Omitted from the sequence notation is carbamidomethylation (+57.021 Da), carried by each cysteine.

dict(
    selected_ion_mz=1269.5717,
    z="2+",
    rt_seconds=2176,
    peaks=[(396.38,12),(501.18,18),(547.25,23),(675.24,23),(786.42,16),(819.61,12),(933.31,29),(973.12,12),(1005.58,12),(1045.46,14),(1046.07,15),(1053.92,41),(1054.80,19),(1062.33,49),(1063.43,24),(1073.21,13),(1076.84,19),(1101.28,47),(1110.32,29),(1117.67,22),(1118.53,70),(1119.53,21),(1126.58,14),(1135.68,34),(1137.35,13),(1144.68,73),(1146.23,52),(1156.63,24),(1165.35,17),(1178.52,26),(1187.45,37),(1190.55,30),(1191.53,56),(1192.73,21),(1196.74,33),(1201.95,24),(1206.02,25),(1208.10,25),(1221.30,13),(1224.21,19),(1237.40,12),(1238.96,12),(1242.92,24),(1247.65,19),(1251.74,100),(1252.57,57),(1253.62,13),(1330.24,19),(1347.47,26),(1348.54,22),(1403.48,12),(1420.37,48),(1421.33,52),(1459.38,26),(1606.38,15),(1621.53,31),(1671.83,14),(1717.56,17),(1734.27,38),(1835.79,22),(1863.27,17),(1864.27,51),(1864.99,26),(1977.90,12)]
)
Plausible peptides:
#1 HLYECTEEENDNSLEKDIATK 99%
Modified residues: only the fixed ones; Molecular formula: C105H164N28O43S; Monoisotopic mass: 2537.1228 Da; Error: +2.4 ppm; Share of listed intensity explained: 42%; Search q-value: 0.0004; Protein match: GATOR2 complex protein MIOS (MIOS, Q9NXC5); Residues: 373-393; Organism: Homo sapiens; Neutral mass: 2537.129 Da
Peaks accounted for:
ion	m/z
y5	547.25
y6 or a5	675.24
y7-H2O or b6-H2O	786.42
b7	933.31
b17++ or y18-H2O++	1053.92
b8	1062.33
b8 isotope	1063.43
y10	1118.53
y10 isotope	1119.53
y19++	1144.68
b19++	1146.23
b9	1191.53
b20++	1196.74
y12	1347.47
y12 isotope	1348.54
b11-NH3	1403.48
b11	1420.37
b11 isotope	1421.33
b13	1621.53
b14-NH3 or y15-NH3	1717.56
y16	1835.79

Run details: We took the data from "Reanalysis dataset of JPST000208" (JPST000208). Species sampled: Homo sapiens. SILAC-labelled cell lysates (SW480 light, SW620 heavy) mixed, digested, separated by strong cation exchange fractionation followed by reversed-phase nanoLC-MS/MS with CID on an LTQ Orbitrap Velos. Sample conditions: material: cultured cells; health: colorectal cancer; mixed cell lines: SW480 (non-metastatic) and SW620 (metastatic). Protease: trypsin. The peptides were measured on LTQ Orbitrap Velos. MS2 resolution: low (0.5 m/z tolerance).